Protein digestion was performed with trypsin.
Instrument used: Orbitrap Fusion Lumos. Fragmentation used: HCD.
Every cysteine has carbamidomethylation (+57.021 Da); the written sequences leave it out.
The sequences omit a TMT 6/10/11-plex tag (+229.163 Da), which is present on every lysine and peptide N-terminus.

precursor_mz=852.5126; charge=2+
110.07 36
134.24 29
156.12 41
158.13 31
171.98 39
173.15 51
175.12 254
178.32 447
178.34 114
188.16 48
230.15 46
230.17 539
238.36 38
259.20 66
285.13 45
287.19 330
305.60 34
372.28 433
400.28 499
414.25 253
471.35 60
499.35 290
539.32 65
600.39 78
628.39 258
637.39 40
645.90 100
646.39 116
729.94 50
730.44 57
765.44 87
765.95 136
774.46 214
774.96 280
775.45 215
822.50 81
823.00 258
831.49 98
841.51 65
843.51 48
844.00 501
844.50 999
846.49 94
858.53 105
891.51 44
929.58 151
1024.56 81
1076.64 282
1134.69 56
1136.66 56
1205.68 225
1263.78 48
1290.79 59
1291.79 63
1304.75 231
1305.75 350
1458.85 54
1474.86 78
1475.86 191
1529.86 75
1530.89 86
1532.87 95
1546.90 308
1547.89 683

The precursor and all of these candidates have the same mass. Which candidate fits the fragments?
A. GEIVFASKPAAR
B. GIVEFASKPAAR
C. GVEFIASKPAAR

Option B: GIVEFASKPAAR. Per candidate, the matched b and y ions number 14 for A, 16 for B and 12 for C.

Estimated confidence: secure
Fragment matches: 175.12 = y1, 230.17 = whole tag, 259.20 = a1, 287.19 = b1, 372.28 = a2, 400.28 = b2, 414.25 = y4, 471.35 = a3, 499.35 = b3, 600.39 = a4, 628.39 = b4, 637.39 = b8-NH3 2+, 645.90 = b8 2+, 729.94 = b10 2+, 730.44 = b10 2+ isotope, 775.45 = b5, 841.51 = y6-NH3, 843.51 = parent-H2O 2+, 844.00 = parent-NH3 2+, 844.50 = parent-NH3 2+ isotope, 846.49 = b6, 858.53 = y6, 929.58 = y7, 1076.64 = y8, 1205.68 = y9, 1290.79 = b8, 1291.79 = b8 isotope, 1304.75 = y10, 1305.75 = y10 isotope